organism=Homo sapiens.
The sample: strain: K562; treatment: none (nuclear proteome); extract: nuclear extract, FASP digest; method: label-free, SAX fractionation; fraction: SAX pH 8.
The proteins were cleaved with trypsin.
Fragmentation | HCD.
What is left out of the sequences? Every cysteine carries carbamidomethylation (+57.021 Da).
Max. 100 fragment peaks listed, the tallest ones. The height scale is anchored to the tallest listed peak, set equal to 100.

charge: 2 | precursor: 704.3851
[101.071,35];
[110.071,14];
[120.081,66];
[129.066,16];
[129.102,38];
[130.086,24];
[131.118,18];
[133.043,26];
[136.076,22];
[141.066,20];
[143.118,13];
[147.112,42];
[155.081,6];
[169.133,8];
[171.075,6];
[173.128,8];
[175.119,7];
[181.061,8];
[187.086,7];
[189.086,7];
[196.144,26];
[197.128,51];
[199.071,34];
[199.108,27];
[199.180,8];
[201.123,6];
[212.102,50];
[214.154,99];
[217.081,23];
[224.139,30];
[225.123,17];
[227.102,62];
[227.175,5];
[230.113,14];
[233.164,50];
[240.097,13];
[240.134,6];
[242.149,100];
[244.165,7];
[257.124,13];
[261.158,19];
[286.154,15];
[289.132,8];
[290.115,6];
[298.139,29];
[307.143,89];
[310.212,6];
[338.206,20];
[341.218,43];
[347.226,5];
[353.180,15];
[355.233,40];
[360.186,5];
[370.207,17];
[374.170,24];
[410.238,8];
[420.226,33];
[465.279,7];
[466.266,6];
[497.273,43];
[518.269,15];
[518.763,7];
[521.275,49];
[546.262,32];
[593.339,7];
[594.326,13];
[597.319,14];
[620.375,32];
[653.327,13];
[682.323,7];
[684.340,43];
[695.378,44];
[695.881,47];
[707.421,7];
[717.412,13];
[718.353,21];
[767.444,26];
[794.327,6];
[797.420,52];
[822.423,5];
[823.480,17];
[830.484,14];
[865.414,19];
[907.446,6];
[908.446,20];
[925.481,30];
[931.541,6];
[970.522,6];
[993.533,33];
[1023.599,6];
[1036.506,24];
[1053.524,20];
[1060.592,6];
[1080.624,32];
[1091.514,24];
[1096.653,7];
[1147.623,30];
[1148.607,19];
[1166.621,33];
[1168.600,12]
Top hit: QLLQQLYTLCK
Confidence in the match: 99%
Molecular formula: C63H106N16O18S
Monoisotopic mass: 1406.7592 Da
Precursor error: -2.5 ppm
Intensity explained: 48%
Bonds covered: 9 of 10
Measured neutral mass: 1406.756 Da
Matched peaks: 101.071 a(1), 129.102 y(1)-H2O, 130.086 y(1)-NH3, 133.043 C(cam) immonium, 136.076 Y immonium, 147.112 y(1), 199.180 internal-LL-CO, 214.154 a(2), 224.139 b(2)-H2O, 225.123 b(2)-NH3, 227.175 internal-LL, 242.149 b(2), 257.124 internal-QQ, 289.132 y(2)-H2O, 290.115 y(2)-NH3, 307.143 y(2), 338.206 b(3)-NH3, 355.233 b(3), 370.207 internal-LQQ, 420.226 y(3), 465.279 b(4)-H2O, 466.266 b(4)-NH3, 518.269 y(8)-H2O++, 518.763 y(8)-NH3++, 521.275 y(4), 593.339 b(5)-H2O, 594.326 b(5)-NH3, 684.340 y(5), 695.378 p-H2O++, 695.881 p-H2O++ M+1, 797.420 y(6), 908.446 y(7)-NH3, 925.481 y(7), 1036.506 y(8)-NH3, 1148.607 y(9)-H2O, 1166.621 y(9)